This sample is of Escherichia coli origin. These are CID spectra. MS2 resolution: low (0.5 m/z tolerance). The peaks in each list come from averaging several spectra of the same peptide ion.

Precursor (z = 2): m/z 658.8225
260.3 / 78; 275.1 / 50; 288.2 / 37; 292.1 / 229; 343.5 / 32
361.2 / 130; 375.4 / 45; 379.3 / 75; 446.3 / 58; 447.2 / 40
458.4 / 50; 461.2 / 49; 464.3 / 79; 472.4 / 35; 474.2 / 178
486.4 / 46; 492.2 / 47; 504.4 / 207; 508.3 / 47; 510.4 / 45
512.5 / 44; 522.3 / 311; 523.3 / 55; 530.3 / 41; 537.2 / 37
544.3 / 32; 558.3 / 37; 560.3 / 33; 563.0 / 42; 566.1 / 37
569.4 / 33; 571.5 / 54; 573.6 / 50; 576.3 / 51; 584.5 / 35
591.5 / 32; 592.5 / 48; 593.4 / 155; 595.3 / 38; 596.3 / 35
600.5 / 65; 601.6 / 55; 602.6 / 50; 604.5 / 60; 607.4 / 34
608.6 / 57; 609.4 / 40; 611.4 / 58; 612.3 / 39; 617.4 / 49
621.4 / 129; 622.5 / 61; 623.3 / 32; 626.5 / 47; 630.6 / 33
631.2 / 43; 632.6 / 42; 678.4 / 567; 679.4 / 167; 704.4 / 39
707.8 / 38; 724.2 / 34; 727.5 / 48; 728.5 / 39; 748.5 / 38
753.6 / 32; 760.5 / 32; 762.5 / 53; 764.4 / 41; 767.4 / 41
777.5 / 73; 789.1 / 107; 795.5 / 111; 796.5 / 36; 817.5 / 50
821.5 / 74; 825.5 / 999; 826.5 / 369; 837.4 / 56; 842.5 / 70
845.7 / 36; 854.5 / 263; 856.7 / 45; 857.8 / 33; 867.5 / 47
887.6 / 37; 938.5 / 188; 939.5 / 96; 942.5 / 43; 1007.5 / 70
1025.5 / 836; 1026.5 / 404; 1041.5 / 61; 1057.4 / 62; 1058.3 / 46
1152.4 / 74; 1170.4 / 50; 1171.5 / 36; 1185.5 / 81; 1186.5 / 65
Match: MC[+57.0215]SIFGVFDIK
ID confidence: 99%
Modifications: carbamidomethylation on C2 | Formula: C60H93N13O16S2 | Calculated monoisotopic mass: 1315.6305 Da | Bonds covered: 9 of 10 | Protein match: Asparagine synthetase B [glutamine-hydrolyzing] (asnB, P22106) | Protein's organism: Escherichia coli | Order not shown by the fragments: I10-K11
What each peak is: 260.3 [y2] | 522.3 [y4] | 621.4 [y5] | 678.4 [y6] | 825.5 [y7] | 938.5 [y8] | 1025.5 [y9] | 1185.5 [y10] | 593.4 [y10^2] | 292.1 [b2] | 492.2 [b4] | 795.5 [b7] | 942.5 [b8] | 1057.4 [b9] | 361.2 [b3-H2O] | 474.2 [b4-H2O] | 464.3 [a4] | 504.4 [y4-H2O or y9-H2O^2] | 523.3 [y4 M+1] | 622.5 [y5 M+1] | 679.4 [y6 M+1] | 796.5 [b7 M+1] | 826.5 [y7 M+1] | 939.5 [y8 M+1] | 1026.5 [y9 M+1] | 1058.3 [b9 M+1] | 1186.5 [y10 M+1]